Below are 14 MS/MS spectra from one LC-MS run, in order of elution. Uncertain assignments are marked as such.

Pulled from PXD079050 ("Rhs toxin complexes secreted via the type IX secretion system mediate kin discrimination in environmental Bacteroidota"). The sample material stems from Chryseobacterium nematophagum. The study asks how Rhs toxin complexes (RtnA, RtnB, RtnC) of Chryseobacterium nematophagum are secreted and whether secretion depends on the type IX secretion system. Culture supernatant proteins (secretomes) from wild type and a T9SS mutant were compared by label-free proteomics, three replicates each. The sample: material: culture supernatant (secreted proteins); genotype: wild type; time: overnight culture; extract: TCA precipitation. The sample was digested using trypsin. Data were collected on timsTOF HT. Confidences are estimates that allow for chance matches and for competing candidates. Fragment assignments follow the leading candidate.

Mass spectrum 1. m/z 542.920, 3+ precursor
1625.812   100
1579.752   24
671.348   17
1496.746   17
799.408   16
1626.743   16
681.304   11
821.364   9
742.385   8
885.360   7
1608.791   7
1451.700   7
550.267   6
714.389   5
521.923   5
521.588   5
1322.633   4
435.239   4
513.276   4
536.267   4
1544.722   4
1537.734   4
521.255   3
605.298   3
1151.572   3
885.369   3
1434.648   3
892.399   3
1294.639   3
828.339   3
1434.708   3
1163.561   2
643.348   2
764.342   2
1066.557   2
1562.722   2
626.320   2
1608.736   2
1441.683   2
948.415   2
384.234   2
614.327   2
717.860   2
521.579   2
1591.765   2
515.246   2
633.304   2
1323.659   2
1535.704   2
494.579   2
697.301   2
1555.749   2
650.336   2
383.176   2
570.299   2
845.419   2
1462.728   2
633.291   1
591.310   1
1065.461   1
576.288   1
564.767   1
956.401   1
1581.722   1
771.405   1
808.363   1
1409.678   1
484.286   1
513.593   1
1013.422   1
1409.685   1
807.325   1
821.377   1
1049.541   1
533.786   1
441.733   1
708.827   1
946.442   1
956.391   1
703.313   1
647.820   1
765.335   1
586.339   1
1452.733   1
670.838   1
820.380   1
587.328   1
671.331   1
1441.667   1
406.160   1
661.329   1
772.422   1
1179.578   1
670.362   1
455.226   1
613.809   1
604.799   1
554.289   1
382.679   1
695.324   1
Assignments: 384.23 -> b3, 406.16 -> y6-NH3++, 435.24 -> y3, 513.28 -> b4, 521.59 -> precursor-CH4SO+++, 521.92 -> precursor-CH4SO+++ iso1, 550.27 -> y4, 614.33 -> b5, 671.35 -> b6, 681.30 -> y5, 714.39 -> a7, 742.39 -> b7, 764.34 -> y6-CH4SO, 799.41 -> b8, 821.36 -> y7-CH4SO, 828.34 -> y6, 885.36 -> y7, 892.40 -> y8-CH4SO, 946.44 -> b9, 956.40 -> y8, 1013.42 -> y9, 1626.74 -> precursor
Best match: LRNQ[+0.9840]TGAGM[+15.9949]MDC[+57.0215]KK (prob. 75%); else LRN[+0.9840]QTGAGM[+15.9949]MDC[+57.0215]KK (prob. 15%); else LRNQ[+0.9840]TGAGMM[+15.9949]DC[+57.0215]KK (prob. 10%)

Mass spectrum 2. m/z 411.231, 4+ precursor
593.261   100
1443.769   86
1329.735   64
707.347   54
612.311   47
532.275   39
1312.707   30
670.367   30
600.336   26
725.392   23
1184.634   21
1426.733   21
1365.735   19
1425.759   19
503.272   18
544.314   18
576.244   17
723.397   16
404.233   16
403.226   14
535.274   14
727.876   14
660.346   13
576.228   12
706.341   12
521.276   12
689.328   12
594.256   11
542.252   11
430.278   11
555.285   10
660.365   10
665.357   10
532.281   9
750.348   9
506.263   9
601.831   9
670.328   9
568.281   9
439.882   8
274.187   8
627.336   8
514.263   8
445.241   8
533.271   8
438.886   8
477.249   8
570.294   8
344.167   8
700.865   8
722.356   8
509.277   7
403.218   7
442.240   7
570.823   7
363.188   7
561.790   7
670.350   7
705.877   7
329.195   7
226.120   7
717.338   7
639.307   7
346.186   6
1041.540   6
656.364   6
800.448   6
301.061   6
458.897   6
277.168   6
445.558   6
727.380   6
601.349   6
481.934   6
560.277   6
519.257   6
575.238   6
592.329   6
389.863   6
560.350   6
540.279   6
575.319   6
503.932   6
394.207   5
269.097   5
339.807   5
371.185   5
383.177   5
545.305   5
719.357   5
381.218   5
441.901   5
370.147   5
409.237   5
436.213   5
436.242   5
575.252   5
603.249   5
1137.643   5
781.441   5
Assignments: 274.19 -> y2, 403.23 -> y3, 481.93 -> y12+++, 514.26 -> y4-H2O, 532.28 -> y4, 592.33 -> y10-H2O++, 656.36 -> y11-H2O++, 660.37 -> y5, 665.36 -> y11++, 725.39 -> b13-H2O++, 1184.63 -> y10-NH3, 1312.71 -> y11-NH3, 1329.74 -> y11, 1425.76 -> y12-H2O, 1426.73 -> y12-NH3, 1443.77 -> y12
Best match: VVNQIRGTNKQ[+0.9840]EVR (prob. 65%)

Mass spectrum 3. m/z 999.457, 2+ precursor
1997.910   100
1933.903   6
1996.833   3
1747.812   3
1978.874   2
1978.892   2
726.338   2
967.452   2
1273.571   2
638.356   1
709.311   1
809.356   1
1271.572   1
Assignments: 709.31 -> b6-H2O, 809.36 -> y15-NH3++, 967.45 -> precursor-CH4SO++, 1271.57 -> y12, 1747.81 -> y16, 1997.91 -> precursor
Best match: SYIQ[+0.9840]SFPNQGHTM[+15.9949]NASAK (prob. 45%)

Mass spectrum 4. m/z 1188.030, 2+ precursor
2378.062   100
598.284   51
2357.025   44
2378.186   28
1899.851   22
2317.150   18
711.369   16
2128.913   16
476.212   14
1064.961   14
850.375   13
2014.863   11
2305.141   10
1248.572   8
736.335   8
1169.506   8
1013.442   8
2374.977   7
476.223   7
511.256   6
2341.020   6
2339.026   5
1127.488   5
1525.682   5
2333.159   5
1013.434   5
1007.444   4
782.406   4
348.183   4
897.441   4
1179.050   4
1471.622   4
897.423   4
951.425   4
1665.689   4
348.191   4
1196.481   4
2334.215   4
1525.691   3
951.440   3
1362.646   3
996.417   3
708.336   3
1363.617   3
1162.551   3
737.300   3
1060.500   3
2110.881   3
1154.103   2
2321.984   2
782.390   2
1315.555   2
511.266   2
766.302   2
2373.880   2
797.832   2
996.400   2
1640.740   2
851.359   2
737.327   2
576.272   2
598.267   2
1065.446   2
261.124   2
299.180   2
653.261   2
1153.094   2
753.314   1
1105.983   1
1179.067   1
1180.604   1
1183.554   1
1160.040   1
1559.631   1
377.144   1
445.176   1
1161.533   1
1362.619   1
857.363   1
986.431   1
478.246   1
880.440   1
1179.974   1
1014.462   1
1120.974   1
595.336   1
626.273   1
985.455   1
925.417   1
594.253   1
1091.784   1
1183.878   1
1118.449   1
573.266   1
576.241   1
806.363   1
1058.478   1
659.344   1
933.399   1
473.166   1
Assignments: 348.19 -> y4, 476.21 -> b4, 511.26 -> y5, 573.27 -> b5, 598.28 -> y6, 708.34 -> a6, 711.37 -> y7, 736.34 -> b6, 782.41 -> y8, 850.38 -> b7, 897.42 -> y9, 996.42 -> b8-NH3, 1013.43 -> b8, 1060.50 -> y10, 1064.96 -> y19++, 1105.98 -> y20-NH3++, 1127.49 -> b9, 1161.53 -> y11, 1196.48 -> b10-H2O, 1248.57 -> y12, 1315.56 -> b11, 1362.62 -> y13, 1525.68 -> y14, 1899.85 -> y17, 2014.86 -> y18, 2110.88 -> y19-H2O, 2128.91 -> y19
Best match: FVNDPYNYNSTYN[+0.9840]AISYSGGK (prob. 99%)
Mods: deamidation on N13; Molecular formula: C107H147N25O37; Theoretical neutral mass: 2374.0390 Da; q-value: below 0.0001

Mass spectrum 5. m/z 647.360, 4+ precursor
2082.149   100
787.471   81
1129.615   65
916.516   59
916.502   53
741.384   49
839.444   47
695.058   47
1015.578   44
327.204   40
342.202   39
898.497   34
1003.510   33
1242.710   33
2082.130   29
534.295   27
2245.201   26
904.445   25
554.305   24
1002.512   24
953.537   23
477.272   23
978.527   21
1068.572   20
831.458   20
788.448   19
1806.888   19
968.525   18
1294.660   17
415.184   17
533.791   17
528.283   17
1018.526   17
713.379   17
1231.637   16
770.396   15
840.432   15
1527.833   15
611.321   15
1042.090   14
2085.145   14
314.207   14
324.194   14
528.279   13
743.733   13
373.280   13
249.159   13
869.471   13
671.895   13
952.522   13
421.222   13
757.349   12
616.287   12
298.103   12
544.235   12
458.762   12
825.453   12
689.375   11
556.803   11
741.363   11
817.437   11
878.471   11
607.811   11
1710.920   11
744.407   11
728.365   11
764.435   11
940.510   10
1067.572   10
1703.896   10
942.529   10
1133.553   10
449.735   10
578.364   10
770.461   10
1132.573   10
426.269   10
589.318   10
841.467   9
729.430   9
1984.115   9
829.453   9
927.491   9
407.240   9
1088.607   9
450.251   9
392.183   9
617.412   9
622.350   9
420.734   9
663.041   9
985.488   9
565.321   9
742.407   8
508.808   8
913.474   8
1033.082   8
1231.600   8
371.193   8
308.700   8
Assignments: 308.70 -> y5++, 314.21 -> a3, 324.19 -> b3-H2O, 327.20 -> PTK internal, 342.20 -> b3, 373.28 -> y3, 392.18 -> DIY internal, 415.18 -> VEGQ[+0.9840] internal, 426.27 -> PTKV internal, 450.25 -> y8-NH3++, 458.76 -> y8++, 556.80 -> y10-NH3++, 565.32 -> y10++, 764.44 -> y14++, 787.47 -> y7, 831.46 -> b7, 869.47 -> y16-H2O++, 878.47 -> y16++, 898.50 -> y8-H2O, 916.52 -> y8, 942.53 -> y17++, 1015.58 -> y9, 1033.08 -> y19-NH3++, 1129.62 -> y10, 1242.71 -> y11, 1527.83 -> y14, 2082.15 -> y19, 2245.20 -> y20
Best match: LDIYPTKVEGQ[+0.9840]VINVEGNDKILK (prob. 85%)
Mods: deamidation on Q11; Molecular formula: C116H192N28O38; Theoretical neutral mass: 2585.3952 Da; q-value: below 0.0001

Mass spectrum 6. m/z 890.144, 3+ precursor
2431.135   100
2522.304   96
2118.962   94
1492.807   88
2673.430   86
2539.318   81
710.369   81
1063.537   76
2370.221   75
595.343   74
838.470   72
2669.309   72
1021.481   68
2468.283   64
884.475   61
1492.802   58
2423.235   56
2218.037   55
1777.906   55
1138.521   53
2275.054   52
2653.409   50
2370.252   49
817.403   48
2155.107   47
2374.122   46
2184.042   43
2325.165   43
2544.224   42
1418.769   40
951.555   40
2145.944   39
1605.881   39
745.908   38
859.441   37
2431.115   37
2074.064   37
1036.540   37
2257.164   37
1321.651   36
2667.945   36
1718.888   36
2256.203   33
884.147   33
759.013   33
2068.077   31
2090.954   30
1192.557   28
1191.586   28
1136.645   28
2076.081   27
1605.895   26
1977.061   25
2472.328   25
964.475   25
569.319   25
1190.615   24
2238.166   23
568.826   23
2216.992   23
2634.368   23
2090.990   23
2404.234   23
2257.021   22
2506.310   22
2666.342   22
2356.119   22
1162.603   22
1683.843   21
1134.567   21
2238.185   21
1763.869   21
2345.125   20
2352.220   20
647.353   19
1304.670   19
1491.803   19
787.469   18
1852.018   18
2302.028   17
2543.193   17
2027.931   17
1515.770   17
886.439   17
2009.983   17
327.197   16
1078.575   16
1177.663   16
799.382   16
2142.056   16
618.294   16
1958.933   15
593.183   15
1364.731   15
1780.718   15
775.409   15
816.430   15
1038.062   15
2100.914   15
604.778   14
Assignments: 568.83 -> y10++, 595.34 -> y5, 710.37 -> y6, 799.38 -> b8-H2O, 817.40 -> b8, 838.47 -> y7, 859.44 -> b16++, 884.15 -> precursor-H2O+++, 884.48 -> precursor-NH3+++, 951.56 -> y8, 964.48 -> b9, 1063.54 -> b10, 1136.65 -> y10, 1162.60 -> b21++, 1304.67 -> b12, 1364.73 -> y12, 1492.80 -> y13, 1515.77 -> b14-NH3, 1605.88 -> y14, 1852.02 -> y16, 2068.08 -> y18, 2074.06 -> b19, 2155.11 -> y19, 2238.17 -> y20-H2O, 2256.20 -> y20, 2352.22 -> y21-H2O, 2370.22 -> y21, 2423.24 -> b22, 2522.30 -> b23
Best match: KAVNTSTDFVIQLDNAIKN[+0.9840]SYVVK (prob. 99%)
Mods: deamidation on N19; Molecular formula: C119H194N30O39; Theoretical neutral mass: 2667.4119 Da; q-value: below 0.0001

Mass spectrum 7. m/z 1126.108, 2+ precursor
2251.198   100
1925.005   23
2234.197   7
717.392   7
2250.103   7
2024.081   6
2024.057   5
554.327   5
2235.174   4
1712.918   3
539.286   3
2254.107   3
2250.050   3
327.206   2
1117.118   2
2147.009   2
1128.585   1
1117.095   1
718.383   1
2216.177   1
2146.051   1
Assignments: 327.21 -> b3, 539.29 -> b5, 554.33 -> y5, 717.39 -> y6, 1117.10 -> precursor-H2O++, 1712.92 -> y15, 1925.01 -> y17, 2024.08 -> y18, 2251.20 -> precursor
Best match: QVVPN[+0.9840]PTNQTDILIYPNPVK (prob. 85%)
Mods: deamidation on N5; Molecular formula: C102H163N25O32; Theoretical neutral mass: 2250.1896 Da; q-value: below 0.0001

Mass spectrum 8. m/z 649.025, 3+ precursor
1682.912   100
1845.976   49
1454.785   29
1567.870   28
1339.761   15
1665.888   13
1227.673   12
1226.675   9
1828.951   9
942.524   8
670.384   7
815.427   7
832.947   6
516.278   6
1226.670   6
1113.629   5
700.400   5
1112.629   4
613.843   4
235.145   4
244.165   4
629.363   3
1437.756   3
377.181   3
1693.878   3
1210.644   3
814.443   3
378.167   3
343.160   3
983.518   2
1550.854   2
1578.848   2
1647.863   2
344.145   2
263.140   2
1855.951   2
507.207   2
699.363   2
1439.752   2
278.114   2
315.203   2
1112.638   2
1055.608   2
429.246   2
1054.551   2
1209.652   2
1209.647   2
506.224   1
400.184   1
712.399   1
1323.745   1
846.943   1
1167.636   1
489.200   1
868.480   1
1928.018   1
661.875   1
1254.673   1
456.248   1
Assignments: 235.15 -> a2, 244.17 -> y2, 263.14 -> b2, 278.11 -> YN internal, 315.20 -> y3, 343.16 -> NLD internal, 377.18 -> b3, 400.18 -> DING internal, 429.25 -> y4, 506.22 -> YNLD internal, 516.28 -> y5, 613.84 -> y12++, 629.36 -> y6, 661.88 -> y13-NH3++, 670.38 -> y13++, 700.40 -> y7, 814.44 -> y8, 815.43 -> b15++, 832.95 -> y16-NH3++, 942.52 -> y9, 1055.61 -> y10, 1112.63 -> b10-H2O, 1112.64 -> y11, 1113.63 -> b10-H2O iso1, 1209.65 -> y12-NH3, 1226.67 -> b11-H2O, 1226.68 -> y12, 1227.67 -> y12 iso1, 1339.76 -> y13, 1437.76 -> y14-NH3, 1454.79 -> y14, 1550.85 -> y15-NH3, 1567.87 -> y15, 1682.91 -> b16-H2O
Best match: VYNLDINGLKNALSNAPK as its M+1 isotope (prob. 90%)
Mods: none; Molecular formula: C86H142N24O27; Theoretical neutral mass: 1943.0476 Da

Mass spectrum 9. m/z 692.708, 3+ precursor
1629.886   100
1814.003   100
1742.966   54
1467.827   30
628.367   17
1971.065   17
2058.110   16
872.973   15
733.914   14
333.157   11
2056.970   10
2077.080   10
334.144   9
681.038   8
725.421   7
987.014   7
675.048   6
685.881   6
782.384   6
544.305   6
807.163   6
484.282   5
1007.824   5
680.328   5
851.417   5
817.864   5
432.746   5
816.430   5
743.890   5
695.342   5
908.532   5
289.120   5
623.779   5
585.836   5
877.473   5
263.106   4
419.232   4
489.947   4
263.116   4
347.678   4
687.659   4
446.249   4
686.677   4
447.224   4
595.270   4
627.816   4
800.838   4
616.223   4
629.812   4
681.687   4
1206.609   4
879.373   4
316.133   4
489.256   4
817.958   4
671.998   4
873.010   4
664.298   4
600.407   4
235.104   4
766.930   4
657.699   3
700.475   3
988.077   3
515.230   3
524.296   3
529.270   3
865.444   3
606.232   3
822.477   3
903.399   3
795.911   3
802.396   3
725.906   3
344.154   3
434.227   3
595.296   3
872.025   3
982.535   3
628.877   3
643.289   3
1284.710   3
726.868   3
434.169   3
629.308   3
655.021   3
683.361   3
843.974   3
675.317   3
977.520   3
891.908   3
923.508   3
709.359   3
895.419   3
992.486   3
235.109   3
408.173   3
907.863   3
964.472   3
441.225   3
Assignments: 235.11 -> a2, 263.11 -> b2, 316.13 -> b3-H2O, 334.14 -> b3, 419.23 -> a4, 447.22 -> b4, 600.41 -> y5, 628.37 -> y11++, 733.91 -> y13++, 1629.89 -> y14, 1742.97 -> y15, 1814.00 -> y16
Best match: N[+0.9840]FAIYPNPSKDEVNILLK (prob. 35%)

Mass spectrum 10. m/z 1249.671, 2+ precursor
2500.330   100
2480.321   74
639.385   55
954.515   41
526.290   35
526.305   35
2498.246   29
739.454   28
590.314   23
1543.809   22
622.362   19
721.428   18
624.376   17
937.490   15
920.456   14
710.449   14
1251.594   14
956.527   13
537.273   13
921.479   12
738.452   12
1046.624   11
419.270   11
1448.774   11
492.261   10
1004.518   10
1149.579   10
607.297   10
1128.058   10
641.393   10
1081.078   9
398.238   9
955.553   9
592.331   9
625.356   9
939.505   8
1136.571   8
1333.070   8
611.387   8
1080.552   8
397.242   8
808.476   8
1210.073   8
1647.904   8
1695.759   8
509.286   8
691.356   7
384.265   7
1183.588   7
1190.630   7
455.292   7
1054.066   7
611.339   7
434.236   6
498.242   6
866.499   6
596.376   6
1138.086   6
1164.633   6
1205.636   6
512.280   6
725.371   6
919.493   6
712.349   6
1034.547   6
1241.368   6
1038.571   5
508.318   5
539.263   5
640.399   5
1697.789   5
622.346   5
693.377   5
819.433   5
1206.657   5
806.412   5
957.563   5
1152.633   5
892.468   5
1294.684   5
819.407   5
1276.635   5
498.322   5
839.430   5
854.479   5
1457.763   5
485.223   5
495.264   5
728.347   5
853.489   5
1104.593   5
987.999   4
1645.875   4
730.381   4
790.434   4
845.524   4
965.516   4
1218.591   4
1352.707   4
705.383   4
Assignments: 398.24 -> ANIV internal, 526.31 -> b5, 590.31 -> y6, 611.39 -> a6, 622.36 -> b6-NH3, 625.36 -> PLETAI internal, 639.39 -> b6, 691.36 -> y7, 721.43 -> b7-NH3, 738.45 -> b7, 819.43 -> y8, 853.49 -> b8, 920.46 -> y9, 921.48 -> y18-H2O++, 937.49 -> b9-NH3, 954.52 -> b9, 1034.55 -> b10-NH3, 1104.59 -> y11, 1128.06 -> y22-NH3++, 1136.57 -> y22++, 1205.64 -> y12, 1448.77 -> b14-NH3, 1645.88 -> y16
Best match: LINANIVDTPLETAITQTVN[+0.9840]GTAK (prob. 45%)

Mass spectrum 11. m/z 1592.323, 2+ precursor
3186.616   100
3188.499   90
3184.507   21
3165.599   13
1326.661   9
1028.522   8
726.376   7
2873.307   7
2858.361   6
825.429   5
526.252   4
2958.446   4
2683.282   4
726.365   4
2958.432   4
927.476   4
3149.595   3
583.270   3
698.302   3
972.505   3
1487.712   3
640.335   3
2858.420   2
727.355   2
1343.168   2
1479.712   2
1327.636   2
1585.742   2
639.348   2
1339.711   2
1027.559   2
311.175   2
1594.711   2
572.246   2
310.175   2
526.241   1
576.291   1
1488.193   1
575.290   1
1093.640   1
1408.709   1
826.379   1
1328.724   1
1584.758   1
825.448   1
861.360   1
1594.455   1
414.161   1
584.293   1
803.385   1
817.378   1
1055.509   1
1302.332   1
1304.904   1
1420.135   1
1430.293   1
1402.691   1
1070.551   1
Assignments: 310.18 -> y2, 526.25 -> y4, 726.37 -> y6, 825.43 -> y7, 927.48 -> b9, 972.51 -> y8, 1028.52 -> b10, 1326.66 -> y12, 1339.71 -> b13, 1408.71 -> y13-NH3, 2858.36 -> y27
Best match: ILVSSPNTN[+0.9840]TPITGTFNVPADAFVSLTDYK (prob. 45%); else ILVSSPN[+0.9840]TNTPITGTFNVPADAFVSLTDYK (prob. 35%)

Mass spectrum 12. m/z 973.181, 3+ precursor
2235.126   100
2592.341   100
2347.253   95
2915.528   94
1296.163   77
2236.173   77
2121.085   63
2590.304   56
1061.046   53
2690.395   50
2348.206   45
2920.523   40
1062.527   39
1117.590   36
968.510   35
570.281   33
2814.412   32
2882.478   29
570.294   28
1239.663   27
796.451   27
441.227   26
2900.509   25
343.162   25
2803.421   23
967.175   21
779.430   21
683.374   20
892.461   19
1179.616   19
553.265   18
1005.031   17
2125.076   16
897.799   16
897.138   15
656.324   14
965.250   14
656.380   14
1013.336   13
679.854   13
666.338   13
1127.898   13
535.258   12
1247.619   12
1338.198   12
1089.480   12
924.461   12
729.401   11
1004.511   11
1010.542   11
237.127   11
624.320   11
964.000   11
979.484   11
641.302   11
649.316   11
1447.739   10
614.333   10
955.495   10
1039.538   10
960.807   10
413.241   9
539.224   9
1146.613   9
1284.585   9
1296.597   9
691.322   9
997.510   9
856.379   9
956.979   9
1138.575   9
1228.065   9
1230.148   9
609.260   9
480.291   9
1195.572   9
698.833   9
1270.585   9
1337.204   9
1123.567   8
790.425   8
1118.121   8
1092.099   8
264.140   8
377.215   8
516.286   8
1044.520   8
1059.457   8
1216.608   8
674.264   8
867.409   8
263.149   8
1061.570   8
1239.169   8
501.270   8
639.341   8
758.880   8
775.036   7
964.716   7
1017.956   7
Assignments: 343.16 -> VNE internal, 553.27 -> b5-NH3, 570.29 -> b5, 666.34 -> b6-NH3, 683.37 -> b6, 779.43 -> b7-NH3, 796.45 -> b7, 897.14 -> y24+++, 967.18 -> precursor-NH3+++, 1061.05 -> y19++, 1117.59 -> y20++, 1230.15 -> y22-NH3++, 2121.09 -> y19, 2347.25 -> y21, 2803.42 -> y25
Best match: LNVNELINGNYLISLDLDNGQKVTEK as its M+1 isotope (prob. 30%)

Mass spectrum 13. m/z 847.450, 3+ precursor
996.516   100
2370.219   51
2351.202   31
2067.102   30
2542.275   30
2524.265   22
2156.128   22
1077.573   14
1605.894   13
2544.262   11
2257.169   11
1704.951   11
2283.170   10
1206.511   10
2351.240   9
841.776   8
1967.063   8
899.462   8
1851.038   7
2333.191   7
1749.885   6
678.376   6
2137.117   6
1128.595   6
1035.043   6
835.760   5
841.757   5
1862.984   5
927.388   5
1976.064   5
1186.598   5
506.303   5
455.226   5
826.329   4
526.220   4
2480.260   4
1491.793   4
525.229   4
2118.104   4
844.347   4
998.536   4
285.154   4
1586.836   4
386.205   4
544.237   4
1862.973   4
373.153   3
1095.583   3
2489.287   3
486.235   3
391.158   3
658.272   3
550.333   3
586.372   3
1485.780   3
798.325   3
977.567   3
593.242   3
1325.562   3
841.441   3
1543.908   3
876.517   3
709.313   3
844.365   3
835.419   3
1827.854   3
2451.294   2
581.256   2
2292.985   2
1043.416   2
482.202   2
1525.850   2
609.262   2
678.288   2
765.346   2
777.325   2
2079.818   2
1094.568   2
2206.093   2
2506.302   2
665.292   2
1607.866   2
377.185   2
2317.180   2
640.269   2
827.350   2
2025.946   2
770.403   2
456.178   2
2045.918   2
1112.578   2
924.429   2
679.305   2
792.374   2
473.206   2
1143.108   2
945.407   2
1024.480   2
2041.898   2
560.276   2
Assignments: none
Best match: no peptide assigned

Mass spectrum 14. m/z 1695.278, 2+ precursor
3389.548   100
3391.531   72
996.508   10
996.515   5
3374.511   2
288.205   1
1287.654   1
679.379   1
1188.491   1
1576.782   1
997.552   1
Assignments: none
Best match: not identified